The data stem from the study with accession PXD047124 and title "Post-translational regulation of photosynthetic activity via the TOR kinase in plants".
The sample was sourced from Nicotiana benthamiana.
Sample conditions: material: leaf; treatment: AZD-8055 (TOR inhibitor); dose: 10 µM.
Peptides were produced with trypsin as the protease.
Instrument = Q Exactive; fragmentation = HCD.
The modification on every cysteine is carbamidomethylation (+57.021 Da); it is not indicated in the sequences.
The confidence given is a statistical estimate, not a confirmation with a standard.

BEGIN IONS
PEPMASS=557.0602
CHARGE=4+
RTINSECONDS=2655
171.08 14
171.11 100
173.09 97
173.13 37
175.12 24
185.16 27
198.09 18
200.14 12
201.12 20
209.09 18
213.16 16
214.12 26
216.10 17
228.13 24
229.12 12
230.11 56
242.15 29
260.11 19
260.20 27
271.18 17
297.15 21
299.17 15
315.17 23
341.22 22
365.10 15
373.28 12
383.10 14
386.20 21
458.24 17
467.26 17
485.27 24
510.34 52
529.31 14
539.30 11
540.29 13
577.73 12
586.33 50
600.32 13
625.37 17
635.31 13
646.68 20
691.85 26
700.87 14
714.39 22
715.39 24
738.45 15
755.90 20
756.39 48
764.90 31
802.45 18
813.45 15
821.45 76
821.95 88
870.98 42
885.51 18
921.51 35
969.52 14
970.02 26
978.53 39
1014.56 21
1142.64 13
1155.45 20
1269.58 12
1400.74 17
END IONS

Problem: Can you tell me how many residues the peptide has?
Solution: Length: 19 residues.

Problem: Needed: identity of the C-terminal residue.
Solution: Lysine [K].

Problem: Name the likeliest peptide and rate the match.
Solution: VAVNTVIQEEKEFLDHIIK 0.99

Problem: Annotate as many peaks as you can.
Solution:
- b2+, 171.11
- internal-TV-CO, 173.13
- internal-VI-CO, 185.16
- internal-NT-H2O, 198.09
- internal-TV, 201.12
- internal-VI, 213.16
- internal-VN, 214.12
- internal-NT, 216.10
- internal-LD, 229.12
- internal-IQ, 242.15
- y2+, 260.20
- internal-VNT-H2O, 297.15
- internal-VNT, 315.17
- internal-VIQ, 341.22
- y3+, 373.28
- internal-AVNT, 386.20
- b5-H2O+, 467.26
- b5+, 485.27
- y4+, 510.34
- y5+, 625.37
- y11++, 700.87
- y6+, 738.45
- y12-H2O++, 755.90
- y12-NH3++, 756.39
- y12++, 764.90
- y13++, 821.45
- y13++ M+1, 821.95
- y14++, 870.98
- y7+, 885.51
- y15++, 921.51
- y16-H2O++, 969.52
- y16-NH3++, 970.02
- y16++, 978.53
- y8+, 1014.56
- y9+, 1142.64
- y11+, 1400.74

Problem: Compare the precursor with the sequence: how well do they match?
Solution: That is an error of +0.6 ppm, since the calculated m/z is 557.0599.

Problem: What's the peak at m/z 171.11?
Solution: What appears at m/z 171.11 is b2+, namely the first 2 residues (VA), charge 1+.